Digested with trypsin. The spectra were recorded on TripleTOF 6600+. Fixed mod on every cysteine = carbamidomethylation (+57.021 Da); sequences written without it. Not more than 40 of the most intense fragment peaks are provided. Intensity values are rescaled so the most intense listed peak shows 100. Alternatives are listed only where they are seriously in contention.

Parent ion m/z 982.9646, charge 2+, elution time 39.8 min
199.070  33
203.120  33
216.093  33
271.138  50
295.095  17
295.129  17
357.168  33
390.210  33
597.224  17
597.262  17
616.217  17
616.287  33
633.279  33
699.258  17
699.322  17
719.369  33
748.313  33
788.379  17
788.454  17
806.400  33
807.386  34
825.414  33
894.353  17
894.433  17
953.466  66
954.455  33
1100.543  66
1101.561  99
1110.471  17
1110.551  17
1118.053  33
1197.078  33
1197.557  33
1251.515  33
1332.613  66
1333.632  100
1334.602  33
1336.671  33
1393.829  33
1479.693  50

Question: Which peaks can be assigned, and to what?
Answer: b3 271.138, y3 390.210, y6 719.369, y7 806.400, y8 953.466, y9 1100.543, y11 1332.613, y12 1479.693

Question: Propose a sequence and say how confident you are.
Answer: {"NGVSQFMTFFSETVSQR": 0.99}

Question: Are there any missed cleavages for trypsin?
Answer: No missed sites.